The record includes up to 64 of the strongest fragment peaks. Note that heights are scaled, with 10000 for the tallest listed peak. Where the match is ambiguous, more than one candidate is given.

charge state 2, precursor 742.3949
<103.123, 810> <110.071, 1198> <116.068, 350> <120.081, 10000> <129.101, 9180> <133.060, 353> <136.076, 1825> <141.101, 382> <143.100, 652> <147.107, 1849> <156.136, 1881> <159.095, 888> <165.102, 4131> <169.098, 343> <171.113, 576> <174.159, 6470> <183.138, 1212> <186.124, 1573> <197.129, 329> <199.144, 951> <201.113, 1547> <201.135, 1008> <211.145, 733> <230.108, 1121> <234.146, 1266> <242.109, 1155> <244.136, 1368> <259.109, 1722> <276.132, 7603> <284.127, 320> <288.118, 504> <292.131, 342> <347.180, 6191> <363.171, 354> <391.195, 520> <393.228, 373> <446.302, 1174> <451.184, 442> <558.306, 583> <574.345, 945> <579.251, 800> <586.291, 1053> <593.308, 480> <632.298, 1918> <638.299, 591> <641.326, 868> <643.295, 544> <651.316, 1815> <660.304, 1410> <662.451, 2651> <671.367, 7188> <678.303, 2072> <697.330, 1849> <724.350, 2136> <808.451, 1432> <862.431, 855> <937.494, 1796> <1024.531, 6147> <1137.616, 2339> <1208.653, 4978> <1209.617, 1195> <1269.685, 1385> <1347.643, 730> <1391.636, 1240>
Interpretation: FQAISEAYQVLSK
Estimated confidence: 0.99
Close rivals: none
Mods: none
Mass error: +2.3 ppm
Bonds covered: 8 of 12
Peak assignments:
120.081	immonium F
129.101	y1-H2O
136.076	immonium Y
234.146	y2
259.109	b2-NH3
276.132	b2
288.118	int(SEA)
391.195	int(YQV)
446.302	y4
451.184	int(SEAY)
574.345	y5
808.451	y7
937.494	y8
1024.531	y9
1137.616	y10
1208.653	y11

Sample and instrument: Protease used: trypsin.